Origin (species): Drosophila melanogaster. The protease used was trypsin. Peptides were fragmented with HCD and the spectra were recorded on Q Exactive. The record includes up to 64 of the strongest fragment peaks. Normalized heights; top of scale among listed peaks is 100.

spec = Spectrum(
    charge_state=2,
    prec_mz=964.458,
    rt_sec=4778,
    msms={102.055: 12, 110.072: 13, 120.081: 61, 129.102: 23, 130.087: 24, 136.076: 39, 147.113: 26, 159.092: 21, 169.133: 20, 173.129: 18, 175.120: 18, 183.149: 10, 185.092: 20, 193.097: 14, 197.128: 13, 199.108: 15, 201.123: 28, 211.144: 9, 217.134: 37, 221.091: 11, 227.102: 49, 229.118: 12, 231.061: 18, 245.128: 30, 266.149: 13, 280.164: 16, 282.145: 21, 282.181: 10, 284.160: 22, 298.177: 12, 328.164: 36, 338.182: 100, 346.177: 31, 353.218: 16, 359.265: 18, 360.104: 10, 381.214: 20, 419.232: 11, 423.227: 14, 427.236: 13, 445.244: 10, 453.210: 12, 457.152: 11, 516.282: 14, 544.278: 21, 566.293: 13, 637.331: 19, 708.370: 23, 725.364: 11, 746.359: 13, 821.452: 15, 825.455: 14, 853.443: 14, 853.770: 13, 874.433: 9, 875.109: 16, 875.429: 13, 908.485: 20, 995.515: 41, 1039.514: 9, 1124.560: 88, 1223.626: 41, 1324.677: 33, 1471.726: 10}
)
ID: DDEPFTVESSLAALDYR
Confidence in the match: fairly confident, 90%
Could also be: none in contention
Modifications: none; Explained intensity: 61%; Cleavages seen: 15 of 16; Source protein: Probable ATP-dependent RNA helicase pitchoune (pit, Q9VD51); Species: Drosophila melanogaster; Neutral mass: 1926.901 Da
Assigned peaks: imm(E) 102.055; imm(F) 120.081; imm(Y) 136.076; internal TV-CO 173.129; y(1)+ 175.120; internal EP-CO 199.108; internal TV 201.123; internal PF-CO 217.134; internal EP 227.102; internal VE 229.118; b(2)+ 231.061; internal PF 245.128; internal PFT-H2O 328.164; y(2)+ 338.182; internal PFT 346.177; b(3)+ 360.104; internal PFTV 445.244; y(3)+ 453.210; b(4)+ 457.152; y(4)+ 566.293; y(5)+ 637.331; y(6)+ 708.370; y(7)+ 821.452; y(8)+ 908.485; y(9)+ 995.515; y(10)+ 1124.560; y(11)+ 1223.626; y(12)+ 1324.677